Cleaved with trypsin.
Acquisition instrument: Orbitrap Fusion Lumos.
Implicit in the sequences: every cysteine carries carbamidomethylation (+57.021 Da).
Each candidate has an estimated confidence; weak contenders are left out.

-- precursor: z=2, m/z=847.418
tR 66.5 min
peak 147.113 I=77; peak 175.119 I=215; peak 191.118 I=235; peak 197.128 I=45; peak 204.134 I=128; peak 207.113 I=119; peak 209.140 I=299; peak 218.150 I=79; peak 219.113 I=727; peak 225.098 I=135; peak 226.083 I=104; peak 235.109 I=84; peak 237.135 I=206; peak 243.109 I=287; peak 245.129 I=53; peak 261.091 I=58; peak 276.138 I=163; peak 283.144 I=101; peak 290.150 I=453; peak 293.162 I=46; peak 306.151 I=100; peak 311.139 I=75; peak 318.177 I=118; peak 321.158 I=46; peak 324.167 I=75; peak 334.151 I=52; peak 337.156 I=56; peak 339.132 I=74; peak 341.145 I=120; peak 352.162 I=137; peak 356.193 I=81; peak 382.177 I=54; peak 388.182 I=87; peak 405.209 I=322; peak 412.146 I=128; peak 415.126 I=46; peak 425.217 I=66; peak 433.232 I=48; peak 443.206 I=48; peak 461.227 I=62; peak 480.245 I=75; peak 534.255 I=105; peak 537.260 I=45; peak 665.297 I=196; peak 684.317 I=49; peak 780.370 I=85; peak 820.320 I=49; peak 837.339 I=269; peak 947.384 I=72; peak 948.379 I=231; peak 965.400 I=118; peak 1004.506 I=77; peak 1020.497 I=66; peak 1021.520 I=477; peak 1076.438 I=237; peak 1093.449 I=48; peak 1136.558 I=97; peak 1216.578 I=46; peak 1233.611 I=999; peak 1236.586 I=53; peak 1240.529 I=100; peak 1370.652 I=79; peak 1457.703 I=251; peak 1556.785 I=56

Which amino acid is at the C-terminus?
Arginine (R).

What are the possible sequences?
HVSHPDQITEIFDR 0.99

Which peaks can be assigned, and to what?
y1 (175.12), a2 (209.14), b2 (237.14), y2 (290.15), b3 (324.17), int. PDQ (341.15), a4 (433.23), b4 (461.23), int. PDQITE (684.32), y8-NH3 (1004.51), y9 (1136.56), y10-NH3 (1216.58), y10 (1233.61), y12 (1457.70)
Likely co-fragmented peptide: FAAYFQQGDMESNGK [z=2] - y1 (147.11), y2 (204.13), b2 (219.11), y3 (318.18), y4 (405.21), y5 (534.26), y6 (665.30), y8 (837.34), y9 (965.40), y11 (1240.53)